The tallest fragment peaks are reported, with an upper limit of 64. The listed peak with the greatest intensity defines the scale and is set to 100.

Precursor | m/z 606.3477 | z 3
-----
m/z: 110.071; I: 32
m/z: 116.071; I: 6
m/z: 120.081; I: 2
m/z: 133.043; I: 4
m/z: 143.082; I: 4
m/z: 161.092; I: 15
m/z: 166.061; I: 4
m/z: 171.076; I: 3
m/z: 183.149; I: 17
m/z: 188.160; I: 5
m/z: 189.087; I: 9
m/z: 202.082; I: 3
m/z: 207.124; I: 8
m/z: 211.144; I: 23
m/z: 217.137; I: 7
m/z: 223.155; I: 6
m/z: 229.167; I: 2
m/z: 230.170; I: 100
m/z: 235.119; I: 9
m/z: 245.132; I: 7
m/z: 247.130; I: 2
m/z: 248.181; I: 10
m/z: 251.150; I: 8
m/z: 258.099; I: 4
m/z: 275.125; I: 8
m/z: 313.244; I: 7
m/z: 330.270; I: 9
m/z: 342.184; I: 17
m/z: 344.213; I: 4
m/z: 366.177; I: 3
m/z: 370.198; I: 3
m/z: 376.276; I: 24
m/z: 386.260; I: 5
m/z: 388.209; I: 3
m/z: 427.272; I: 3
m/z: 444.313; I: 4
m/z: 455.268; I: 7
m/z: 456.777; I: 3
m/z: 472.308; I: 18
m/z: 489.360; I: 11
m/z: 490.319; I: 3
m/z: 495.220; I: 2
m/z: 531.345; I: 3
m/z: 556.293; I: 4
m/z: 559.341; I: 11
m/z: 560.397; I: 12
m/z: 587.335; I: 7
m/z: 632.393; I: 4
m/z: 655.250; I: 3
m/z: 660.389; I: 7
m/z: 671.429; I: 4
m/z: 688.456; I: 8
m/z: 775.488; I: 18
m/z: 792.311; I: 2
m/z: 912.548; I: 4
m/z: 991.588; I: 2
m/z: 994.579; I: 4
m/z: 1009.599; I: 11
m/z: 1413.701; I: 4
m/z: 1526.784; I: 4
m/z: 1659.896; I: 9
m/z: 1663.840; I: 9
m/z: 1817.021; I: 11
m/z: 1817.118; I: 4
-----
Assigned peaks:
120.081 → immonium F
230.170 → intact tag
376.276 → y1
472.308 → y2-H2O
490.319 → y2
994.579 → b4
1817.021 → p
Proposed peptides:
#1 (tmt)-K(tmt)FMETTMNK(tmt), 90%
PTMs: a TMT 6/10/11-plex tag on the N-terminus, a TMT 6/10/11-plex tag on K1 and a TMT 6/10/11-plex tag on K9; Elemental formula: C72[13C]12H140N15[15N]3O21S2; Calculated monoisotopic mass: 1816.0195 Da; Error: +0.9 ppm; Intensity explained: 29%; Bond coverage: 3 of 8; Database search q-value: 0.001; Observed mass: 1816.021 Da; Order not shown by the fragments: K1-E4, T5-M7

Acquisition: Origin (species): Homo sapiens. The sample: material: esophageal biopsy; multiplexed: Barrett's esophagus, paired adjacent normal and non-Barrett's control biopsies. Digest: trypsin. Measurements were performed with Q Exactive HF-X as the instrument. Note that fragments of known charge are reported as if singly charged.